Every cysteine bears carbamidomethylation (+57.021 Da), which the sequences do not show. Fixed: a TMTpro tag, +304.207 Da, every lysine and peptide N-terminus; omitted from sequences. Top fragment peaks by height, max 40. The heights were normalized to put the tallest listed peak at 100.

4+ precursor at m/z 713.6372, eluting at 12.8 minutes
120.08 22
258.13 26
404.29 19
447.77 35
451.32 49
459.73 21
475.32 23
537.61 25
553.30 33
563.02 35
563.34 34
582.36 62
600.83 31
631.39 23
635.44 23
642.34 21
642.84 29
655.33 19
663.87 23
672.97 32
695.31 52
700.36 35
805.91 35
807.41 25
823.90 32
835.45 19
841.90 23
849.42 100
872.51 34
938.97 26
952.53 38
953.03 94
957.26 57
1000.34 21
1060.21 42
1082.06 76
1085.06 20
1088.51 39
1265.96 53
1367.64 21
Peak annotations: y1+ +K (451.32), y3+ +AL (635.44), b8++ (642.84), b9++ +D (700.36), b11-H2O++ (805.91), b12-H2O++ (849.42), immonium F (120.08)
Top hit: RVDDFSFIDQTSVLDSSALK [low, 60%]

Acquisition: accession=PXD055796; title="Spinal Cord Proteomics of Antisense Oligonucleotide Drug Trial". Organism: Homo sapiens. Experimental condition: run type: fraction series; material: spinal cord tissue; extract: high-pH reversed-phase peptide fraction; fraction: 86. The digest was prepared with trypsin. Recorded with HCD fragmentation (instrument: Orbitrap Astral).